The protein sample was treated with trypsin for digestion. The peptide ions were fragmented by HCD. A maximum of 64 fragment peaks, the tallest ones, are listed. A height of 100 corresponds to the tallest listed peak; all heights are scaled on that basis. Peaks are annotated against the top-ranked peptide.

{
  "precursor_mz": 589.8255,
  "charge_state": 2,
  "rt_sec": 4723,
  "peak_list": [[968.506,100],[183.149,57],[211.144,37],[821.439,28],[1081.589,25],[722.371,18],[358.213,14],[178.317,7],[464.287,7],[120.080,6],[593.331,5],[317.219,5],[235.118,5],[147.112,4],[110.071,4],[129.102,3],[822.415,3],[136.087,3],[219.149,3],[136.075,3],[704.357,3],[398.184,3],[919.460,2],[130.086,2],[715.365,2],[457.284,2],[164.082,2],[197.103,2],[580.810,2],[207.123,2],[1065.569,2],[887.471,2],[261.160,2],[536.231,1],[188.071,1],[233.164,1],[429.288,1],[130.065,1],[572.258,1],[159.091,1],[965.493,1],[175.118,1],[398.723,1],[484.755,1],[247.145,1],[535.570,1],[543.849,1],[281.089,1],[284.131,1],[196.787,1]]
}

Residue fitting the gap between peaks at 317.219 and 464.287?
It works out to 147.068, which fits phenylalanine (F) (residue mass 147.068).

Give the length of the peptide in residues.
Number of residues: 10.

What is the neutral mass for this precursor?
The value is 1177.636 Da, the product of (m/z − 1.00728) and 2.

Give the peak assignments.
{"147.11": "y1 +K", "317.22": "y3 +GL", "464.29": "y4 +F", "593.33": "y5 +E", "722.37": "y6 +E", "821.44": "y7 +V", "968.51": "y8 +F", "484.76": "y8++", "1081.59": "y9 +L", "211.14": "b2 +PL", "358.21": "b3 +F", "457.28": "b4 +V", "715.37": "b6 +EE", "919.46": "b8 +FG", "129.10": "y1-H2O", "130.09": "y1-NH3", "704.36": "y6-H2O", "183.15": "a2", "429.29": "a4", "219.15": "FV-CO internal", "233.16": "LF-CO internal", "247.15": "FV internal", "261.16": "LF internal", "120.08": "immonium F"}

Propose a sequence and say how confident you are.
* PLFVEEFGLK | 99%

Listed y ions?
y1, y3, y4, y5, y6, y7, y8 and y9.

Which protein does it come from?
L-arabinokinase (Rt10032_c20g6386, A0A511KPS9, Rhodotorula toruloides), residues 613 to 622 (other genes whose proteins hold it: 2).